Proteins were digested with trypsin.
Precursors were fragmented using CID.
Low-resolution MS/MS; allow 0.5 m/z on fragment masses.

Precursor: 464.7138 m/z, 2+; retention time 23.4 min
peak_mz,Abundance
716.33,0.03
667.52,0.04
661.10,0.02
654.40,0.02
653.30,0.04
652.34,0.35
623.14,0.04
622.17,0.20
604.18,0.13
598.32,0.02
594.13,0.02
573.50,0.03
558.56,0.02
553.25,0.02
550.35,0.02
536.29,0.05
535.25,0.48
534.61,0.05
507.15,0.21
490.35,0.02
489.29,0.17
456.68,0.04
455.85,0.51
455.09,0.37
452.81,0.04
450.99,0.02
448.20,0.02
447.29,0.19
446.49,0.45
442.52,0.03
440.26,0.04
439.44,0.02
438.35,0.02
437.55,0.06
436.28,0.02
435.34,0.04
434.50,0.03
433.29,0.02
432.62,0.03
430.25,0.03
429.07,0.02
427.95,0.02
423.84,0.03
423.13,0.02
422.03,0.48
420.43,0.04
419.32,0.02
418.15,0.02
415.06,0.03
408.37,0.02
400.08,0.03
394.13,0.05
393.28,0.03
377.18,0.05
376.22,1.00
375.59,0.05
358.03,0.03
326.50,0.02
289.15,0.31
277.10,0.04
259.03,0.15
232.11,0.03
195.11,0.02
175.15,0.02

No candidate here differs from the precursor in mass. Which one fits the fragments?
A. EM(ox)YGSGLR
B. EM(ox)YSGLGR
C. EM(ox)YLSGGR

Result: C, EM(ox)YLSGGR.

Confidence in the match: very high
Assigned peaks: y1 at 175.15 | y2 at 232.11 | b2-H2O at 259.03 | b2 at 277.10 | y3 at 289.15 | y4 at 376.22 | y4 iso1 at 377.18 | b3 at 440.26 | precursor-H2O++ at 455.85 | y5 at 489.29 | y5 iso1 at 490.35 | b4-H2O at 535.25 | b4-H2O iso1 at 536.29 | b4 at 553.25 | b5-H2O at 622.17 | b5-H2O iso1 at 623.14 | y6 at 652.34 | y6 iso1 at 653.30